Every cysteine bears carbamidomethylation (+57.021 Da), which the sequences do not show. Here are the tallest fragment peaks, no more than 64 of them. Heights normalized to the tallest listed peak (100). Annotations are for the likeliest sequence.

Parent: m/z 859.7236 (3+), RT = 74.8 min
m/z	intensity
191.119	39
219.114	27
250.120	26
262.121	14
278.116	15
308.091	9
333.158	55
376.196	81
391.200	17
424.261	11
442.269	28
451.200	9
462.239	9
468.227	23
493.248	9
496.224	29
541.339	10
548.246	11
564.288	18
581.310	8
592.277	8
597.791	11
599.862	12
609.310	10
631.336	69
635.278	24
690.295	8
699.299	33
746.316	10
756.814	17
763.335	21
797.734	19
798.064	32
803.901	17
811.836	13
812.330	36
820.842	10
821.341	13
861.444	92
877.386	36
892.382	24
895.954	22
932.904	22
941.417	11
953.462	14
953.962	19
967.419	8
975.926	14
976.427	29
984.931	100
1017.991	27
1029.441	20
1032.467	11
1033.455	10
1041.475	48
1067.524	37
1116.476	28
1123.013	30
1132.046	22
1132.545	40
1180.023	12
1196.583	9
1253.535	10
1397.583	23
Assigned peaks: 376.196 = y4 | 548.246 = y6 | 635.278 = y7 | 763.335 = y8 | 892.382 = y9 | 1029.441 = y10 | 1116.476 = y11 | 1253.535 = y12 | 1397.583 = y14 | 699.299 = y14++ | 756.814 = y15++ | 820.842 = y16++ | 877.386 = y17++ | 941.417 = y18++ | 984.931 = y19++ | 1041.475 = y20++ | 1123.013 = y21++ | 1180.023 = y22++ | 219.114 = b2 | 333.158 = b3 | 496.224 = b4 | 609.310 = b5 | 746.316 = y8-NH3 | 690.295 = y14-H2O++ | 811.836 = y16-H2O++ | 812.330 = y16-NH3++ | 932.904 = y18-NH3++ | 975.926 = y19-H2O++ | 976.427 = y19-NH3++ | 1032.467 = y20-H2O++ | 592.277 = b5-NH3 | 191.119 = a2 | 468.227 = a4 | 581.310 = a5 | 250.120 = int. NY-CO | 262.121 = int. FN | 278.116 = int. NY | 391.200 = int. NYL | 442.269 = int. LSQL | 821.341 = y16++ M+1
Best hit: AFNYLSQLQDGSHSHEQSGDGSGR
Match probability: 0.99
Modified residues: none
Formula: C106H157N35O41
Error: +8.3 ppm
Share of listed intensity explained: 65%
Bond coverage: 17 of 23
Source protein: Cuticular protein, putative (IscW_ISCW008454, B7PRE4)
Position in protein: 31-54
Observed mass: 2576.149 Da

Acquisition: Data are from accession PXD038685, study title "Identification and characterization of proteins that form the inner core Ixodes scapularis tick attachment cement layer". Species in the dataset: Ixodes scapularis and Oryctolagus cuniculus. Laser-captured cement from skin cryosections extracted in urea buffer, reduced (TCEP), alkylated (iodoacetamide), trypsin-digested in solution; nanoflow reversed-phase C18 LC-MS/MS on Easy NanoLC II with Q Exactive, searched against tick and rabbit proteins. Sample conditions: extract: urea protein extract, trypsin digest. Digestion enzyme: trypsin. Spectra were acquired on Q Exactive HF.